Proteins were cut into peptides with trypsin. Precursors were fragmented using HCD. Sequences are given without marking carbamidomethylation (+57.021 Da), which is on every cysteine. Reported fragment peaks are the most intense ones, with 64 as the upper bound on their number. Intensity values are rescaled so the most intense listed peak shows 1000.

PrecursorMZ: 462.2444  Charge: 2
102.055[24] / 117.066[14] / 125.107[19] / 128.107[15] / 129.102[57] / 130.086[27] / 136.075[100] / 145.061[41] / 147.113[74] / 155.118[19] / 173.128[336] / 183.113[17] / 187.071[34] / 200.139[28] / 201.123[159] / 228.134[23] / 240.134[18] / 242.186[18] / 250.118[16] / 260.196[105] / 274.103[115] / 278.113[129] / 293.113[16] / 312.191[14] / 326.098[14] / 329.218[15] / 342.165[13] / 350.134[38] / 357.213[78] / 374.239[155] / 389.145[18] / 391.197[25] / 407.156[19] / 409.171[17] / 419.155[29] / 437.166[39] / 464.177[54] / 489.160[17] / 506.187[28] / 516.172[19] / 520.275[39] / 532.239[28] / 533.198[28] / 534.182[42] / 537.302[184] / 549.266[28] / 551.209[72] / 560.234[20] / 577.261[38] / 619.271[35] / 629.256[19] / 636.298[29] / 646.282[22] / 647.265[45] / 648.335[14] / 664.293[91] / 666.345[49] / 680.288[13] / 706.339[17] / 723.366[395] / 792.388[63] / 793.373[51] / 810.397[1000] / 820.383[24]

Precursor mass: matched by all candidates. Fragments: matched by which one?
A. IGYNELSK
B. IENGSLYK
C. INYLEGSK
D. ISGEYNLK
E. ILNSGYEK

Option D.

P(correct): 0.99
Fragment matches: 102.055 Imm-E, 117.066 int. SG-CO, 129.102 y1-H2O+, 130.086 y1-NH3+, 136.075 Imm-Y, 145.061 int. SG, 147.113 y1+, 173.128 a2+, 183.113 b2-H2O+, 187.071 int. GE, 200.139 int. NL-CO, 201.123 b2+, 228.134 int. NL, 240.134 b3-H2O+, 242.186 y2-H2O+, 250.118 int. YN-CO, 260.196 y2+, 274.103 int. SGE, 278.113 int. YN, 293.113 int. EY, 350.134 int. GEY, 357.213 y3-NH3+, 374.239 y3+, 389.145 int. EYN-H2O, 391.197 int. YNL, 407.156 int. EYN, 437.166 int. SGEY, 464.177 int. GEYN, 520.275 y4-NH3+, 532.239 b5-H2O+, 537.302 y4+, 636.298 a6+, 646.282 b6-H2O+, 647.265 b6-NH3+, 648.335 y5-H2O+, 664.293 b6+, 666.345 y5+, 706.339 y6-NH3+, 723.366 y6+, 792.388 y7-H2O+, 793.373 y7-NH3+, 810.397 y7+